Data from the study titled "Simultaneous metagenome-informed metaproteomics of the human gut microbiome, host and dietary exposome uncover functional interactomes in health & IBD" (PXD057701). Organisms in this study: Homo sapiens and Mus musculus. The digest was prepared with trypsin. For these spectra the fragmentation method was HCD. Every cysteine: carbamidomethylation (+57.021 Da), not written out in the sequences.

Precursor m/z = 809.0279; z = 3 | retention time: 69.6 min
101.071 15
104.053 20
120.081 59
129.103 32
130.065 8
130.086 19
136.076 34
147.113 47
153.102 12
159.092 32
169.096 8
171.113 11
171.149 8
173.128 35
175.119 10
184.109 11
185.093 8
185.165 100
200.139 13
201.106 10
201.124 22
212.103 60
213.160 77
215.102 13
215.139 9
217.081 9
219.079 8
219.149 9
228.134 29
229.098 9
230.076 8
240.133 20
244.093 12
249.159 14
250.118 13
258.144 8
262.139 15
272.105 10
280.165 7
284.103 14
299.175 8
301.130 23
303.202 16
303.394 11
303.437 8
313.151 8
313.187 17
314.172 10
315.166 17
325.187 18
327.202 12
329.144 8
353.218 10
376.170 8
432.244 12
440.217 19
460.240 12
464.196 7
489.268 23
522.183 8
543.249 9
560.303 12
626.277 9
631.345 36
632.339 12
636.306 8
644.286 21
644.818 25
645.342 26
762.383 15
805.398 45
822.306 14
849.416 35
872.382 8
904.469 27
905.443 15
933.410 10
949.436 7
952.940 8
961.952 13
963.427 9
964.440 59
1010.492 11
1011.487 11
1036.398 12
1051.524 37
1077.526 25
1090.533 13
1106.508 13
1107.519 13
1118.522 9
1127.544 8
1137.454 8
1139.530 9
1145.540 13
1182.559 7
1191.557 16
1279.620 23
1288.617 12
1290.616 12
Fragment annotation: 147.113 -> y1, 303.202 -> y3, 432.244 -> y4, 560.303 -> y5, 631.345 -> y6, 762.383 -> y7, 849.416 -> y8, 964.440 -> y9, 1077.526 -> y10, 1191.557 -> y11, 1288.617 -> y12, 644.818 -> y12 2+, 301.130 -> b2, 464.196 -> b3, 822.306 -> b6, 1036.398 -> b8, 1137.454 -> b9, 129.103 -> y1-H2O, 130.086 -> y1-NH3, 636.306 -> y12-NH3 2+, 284.103 -> b2-NH3, 313.151 -> internal-TPN, 325.187 -> internal-PNL, 329.144 -> internal-AQE, 440.217 -> internal-PNLD, 522.183 -> internal-YDQD, 101.071 -> Q immonium, 104.053 -> M immonium, 136.076 -> Y immonium, 159.092 -> W immonium
Suggested sequence: WNYDQDVDTPNLDSMAQEGVK
Certainty: confident
Modified residues: none
Precursor error: +3.3 ppm
Matched intensity: 34%
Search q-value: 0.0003
Protein match: Ectonucleotide pyrophosphatase/phosphodiesterase family member 7 (Enpp7, Q3TIW9)
Observed mass: 2424.062 Da
Residues the ladder does not order: W1-N2, D4-D6, V7-D8, G19-V20